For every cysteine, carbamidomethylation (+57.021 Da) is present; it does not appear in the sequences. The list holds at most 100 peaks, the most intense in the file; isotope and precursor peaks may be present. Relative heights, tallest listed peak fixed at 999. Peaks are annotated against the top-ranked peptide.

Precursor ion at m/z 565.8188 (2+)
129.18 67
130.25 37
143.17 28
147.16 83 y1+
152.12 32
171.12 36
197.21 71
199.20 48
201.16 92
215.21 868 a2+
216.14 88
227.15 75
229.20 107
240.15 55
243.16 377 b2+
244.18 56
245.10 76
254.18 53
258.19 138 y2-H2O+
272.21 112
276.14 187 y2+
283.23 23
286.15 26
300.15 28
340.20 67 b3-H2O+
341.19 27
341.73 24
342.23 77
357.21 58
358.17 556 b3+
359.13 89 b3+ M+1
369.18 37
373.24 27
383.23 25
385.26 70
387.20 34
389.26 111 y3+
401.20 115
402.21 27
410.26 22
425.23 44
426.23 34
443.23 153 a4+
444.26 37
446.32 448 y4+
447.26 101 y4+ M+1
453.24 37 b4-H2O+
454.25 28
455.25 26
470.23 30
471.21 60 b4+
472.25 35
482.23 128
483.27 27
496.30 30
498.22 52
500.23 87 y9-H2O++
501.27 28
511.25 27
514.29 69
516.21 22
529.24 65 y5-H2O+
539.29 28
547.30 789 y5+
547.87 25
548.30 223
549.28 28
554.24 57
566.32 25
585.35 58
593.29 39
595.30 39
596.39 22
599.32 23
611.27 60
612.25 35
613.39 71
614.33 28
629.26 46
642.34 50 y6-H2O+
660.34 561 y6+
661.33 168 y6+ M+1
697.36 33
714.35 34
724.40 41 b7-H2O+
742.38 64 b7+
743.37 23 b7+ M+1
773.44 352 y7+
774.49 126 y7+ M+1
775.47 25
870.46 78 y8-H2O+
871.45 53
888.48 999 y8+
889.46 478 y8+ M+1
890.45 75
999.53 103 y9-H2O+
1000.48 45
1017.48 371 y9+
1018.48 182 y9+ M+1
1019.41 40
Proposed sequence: LEDLLTGLEK, 0.99
Modifications: none
Calculated mass: 1129.6231 Da
Error: -0.0 ppm
Intensity explained: 70%
Backbone bonds with an ion: 9 of 9

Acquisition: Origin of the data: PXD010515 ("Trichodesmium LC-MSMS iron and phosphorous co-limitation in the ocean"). The biological source of the sample is Trichodesmium erythraeum IMS101. Conditions of this sample: strain: IMS101. The protease used was trypsin. Instrument for these spectra: Orbitrap Fusion. Low-resolution MS/MS; allow 0.5 m/z on fragment masses.